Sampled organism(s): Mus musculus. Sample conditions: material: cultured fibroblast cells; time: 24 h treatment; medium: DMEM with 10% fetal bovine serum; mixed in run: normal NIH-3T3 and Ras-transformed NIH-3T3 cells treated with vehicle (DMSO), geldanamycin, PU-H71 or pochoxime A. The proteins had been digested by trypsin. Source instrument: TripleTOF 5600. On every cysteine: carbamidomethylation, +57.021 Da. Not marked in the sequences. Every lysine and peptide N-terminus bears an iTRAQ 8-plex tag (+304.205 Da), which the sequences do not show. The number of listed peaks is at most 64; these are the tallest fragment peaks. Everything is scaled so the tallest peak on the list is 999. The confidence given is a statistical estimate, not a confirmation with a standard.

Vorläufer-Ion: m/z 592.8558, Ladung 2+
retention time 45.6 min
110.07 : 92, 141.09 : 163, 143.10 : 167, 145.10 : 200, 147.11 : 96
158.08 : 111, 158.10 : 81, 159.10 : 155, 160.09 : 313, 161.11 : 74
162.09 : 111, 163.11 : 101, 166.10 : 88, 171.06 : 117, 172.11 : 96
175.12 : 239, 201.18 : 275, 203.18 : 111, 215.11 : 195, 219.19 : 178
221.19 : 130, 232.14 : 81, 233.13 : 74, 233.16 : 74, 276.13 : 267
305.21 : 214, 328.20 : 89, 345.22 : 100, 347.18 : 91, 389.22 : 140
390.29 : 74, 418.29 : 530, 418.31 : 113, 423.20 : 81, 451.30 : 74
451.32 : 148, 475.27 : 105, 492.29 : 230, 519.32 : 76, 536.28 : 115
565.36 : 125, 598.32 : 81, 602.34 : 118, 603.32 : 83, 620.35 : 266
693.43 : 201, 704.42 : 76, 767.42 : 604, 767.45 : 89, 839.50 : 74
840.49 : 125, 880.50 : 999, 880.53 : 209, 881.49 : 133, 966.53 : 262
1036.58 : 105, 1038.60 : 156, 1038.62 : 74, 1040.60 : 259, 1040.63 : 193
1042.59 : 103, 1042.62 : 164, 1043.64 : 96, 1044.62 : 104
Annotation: {"y1 +R": 175.12, "y2 +G": 232.14, "y3 +I": 345.22, "y4 +F": 492.29, "y5 +Q": 620.35, "y6 +F": 767.42, "b2 +LF": 565.36, "b3 +Q": 693.43, "b4 +F": 840.49, "y2-NH3": 215.11, "y3-NH3": 328.20, "y4-NH3": 475.27, "y5-NH3": 603.32, "internal QFI": 389.22, "internal FQF": 423.20, "intact tag": 305.21}
Call: LFQFIGR
Match probability: 0.99
Chemical formula: C50[13C]7H89N14[15N]O12
Calculated mass: 1183.7020 Da
Error: -4.2 ppm
Intensity explained: 27%
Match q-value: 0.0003
From protein: Vacuolar protein sorting-associated protein 18 homolog (Vps18, Q8R307)
Protein positions: 228-234